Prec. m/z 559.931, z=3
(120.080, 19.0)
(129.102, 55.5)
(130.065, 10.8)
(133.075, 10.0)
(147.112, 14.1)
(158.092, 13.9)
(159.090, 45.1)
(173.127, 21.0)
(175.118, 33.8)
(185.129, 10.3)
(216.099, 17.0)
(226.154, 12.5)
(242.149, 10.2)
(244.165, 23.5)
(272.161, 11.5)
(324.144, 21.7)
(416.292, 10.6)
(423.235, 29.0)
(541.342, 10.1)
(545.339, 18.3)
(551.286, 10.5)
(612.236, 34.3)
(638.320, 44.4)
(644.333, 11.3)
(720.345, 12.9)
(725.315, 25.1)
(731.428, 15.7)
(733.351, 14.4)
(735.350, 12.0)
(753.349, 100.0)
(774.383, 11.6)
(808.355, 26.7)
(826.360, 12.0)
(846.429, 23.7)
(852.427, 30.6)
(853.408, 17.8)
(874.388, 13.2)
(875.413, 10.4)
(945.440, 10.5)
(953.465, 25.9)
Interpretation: WHGC[Carbamidomethyl]ALTVDSQFTR
Confidence: confident, 99%
Runners-up: none
Elemental formula: C73H108N22O22S | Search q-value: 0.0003 | Taxon: Caenorhabditis elegans | Neutral mass: 1676.771 Da
What each peak is:
- y6, 753.349
- W immonium, 159.090
- y5, 638.320
- b5, 612.236
- y1, 175.118
- y7, 852.427
- y3, 423.235
- b7-18, 808.355
- y8, 953.465
- b6, 725.315
- b2, 324.144
- F immonium, 120.080
- SQ internal, 216.099
- y1-17, 158.092
- b7, 826.360
- y6-18, 735.350
- y4, 551.286
- AL internal, 185.129

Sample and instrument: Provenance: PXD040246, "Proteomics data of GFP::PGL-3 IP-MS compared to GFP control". The material is from Caenorhabditis elegans. Recorded for this sample: material: embryos; treatment: heat stress (26 °C); extract: GFP-Trap immunoprecipitation. Protease used: trypsin. Acquired on Orbitrap Exploris 480 with HCD.